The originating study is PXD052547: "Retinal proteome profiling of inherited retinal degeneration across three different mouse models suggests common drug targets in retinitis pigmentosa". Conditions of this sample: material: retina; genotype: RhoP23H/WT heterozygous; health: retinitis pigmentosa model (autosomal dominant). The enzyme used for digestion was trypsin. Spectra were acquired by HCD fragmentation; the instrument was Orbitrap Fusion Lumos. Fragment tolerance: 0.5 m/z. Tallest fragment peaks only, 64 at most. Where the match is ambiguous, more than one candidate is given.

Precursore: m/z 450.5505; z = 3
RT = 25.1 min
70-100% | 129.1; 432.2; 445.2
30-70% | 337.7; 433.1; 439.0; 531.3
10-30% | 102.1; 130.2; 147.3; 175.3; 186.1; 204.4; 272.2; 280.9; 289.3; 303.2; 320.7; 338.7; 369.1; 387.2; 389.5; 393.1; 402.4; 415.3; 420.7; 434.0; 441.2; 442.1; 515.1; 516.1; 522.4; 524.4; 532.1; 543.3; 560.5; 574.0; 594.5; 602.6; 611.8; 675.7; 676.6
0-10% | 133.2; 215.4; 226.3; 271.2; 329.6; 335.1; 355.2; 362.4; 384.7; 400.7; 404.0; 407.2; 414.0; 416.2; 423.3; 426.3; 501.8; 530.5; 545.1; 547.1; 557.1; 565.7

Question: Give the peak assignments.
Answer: {"y1 +K": 147.3, "y2 +G": 204.4, "y3 +V": 303.2, "y4 +E": 432.2, "y5 +K": 560.5, "y5^2": 280.9, "y6^2 +N": 337.7, "y9^2 +EEE": 531.3, "b2 +C[Carbamidomethyl]K": 289.3, "b8^2": 524.4, "b9^2 +V": 574.0, "b10^2 +G": 602.6, "y1-18": 129.1, "b2-18": 271.2, "a1": 133.2}

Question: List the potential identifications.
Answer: C[Carbamidomethyl]KEEENKEVGK
How sure: 99%
Next best: n/a

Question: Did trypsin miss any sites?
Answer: 2, namely after K2 and K7.

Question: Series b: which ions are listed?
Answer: b2, b8, b9 and b10.